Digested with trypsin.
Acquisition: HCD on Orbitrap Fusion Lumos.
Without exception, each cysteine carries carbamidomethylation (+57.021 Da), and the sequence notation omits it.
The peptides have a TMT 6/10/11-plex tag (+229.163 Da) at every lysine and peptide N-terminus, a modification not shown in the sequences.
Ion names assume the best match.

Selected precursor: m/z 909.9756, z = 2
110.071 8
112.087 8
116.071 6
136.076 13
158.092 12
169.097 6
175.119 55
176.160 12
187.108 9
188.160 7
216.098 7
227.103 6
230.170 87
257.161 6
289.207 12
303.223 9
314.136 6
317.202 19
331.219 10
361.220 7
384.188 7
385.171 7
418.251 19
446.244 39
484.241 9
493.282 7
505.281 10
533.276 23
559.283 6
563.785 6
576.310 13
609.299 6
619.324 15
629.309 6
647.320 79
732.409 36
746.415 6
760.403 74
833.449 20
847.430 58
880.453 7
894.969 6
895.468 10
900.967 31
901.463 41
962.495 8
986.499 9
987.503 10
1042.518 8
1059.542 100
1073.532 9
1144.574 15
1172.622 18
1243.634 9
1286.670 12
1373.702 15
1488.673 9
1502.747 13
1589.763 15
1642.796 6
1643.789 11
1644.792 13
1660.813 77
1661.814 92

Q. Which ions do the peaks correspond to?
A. 175.119 (y1 +R); 361.220 (y3 +SV); 576.310 (y5 +SQ); 746.415 (y7 +AV); 833.449 (y8 +S); 962.495 (y9 +E); 1059.542 (y10 +P); 1172.622 (y11 +L); 1286.670 (y12 +N); 1373.702 (y13 +S); 1502.747 (y14 +E); 317.202 (b1 +S); 446.244 (b2 +E); 533.276 (b3 +S); 647.320 (b4 +N); 760.403 (b5 +L); 986.499 (b7 +PE); 1073.532 (b8 +S); 1144.574 (b9 +A); 1243.634 (b10 +V); 158.092 (y1-NH3); 257.161 (y2-NH3); 559.283 (y5-NH3); 1042.518 (y10-NH3); 629.309 (b4-H2O); 289.207 (a1); 418.251 (a2); 505.281 (a3); 619.324 (a4); 732.409 (a5); 900.967 (prec-H2O²⁺); 901.463 (prec-NH3²⁺); 169.097 (internal-VS-H2O); 187.108 (internal-VS); 216.098 (internal-SQ); 227.103 (internal-PE); 314.136 (internal-PES); 385.171 (internal-PESA); 484.241 (internal-PESAV); 112.087 (Imm-R-NH3); 230.170 (whole tag); 987.503 (b7 iso1)

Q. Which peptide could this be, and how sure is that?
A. SESNLPESAVSQSVR (prob. 99%)

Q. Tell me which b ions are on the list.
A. b1, b2, b3, b4, b5, b7, b8, b9 and b10.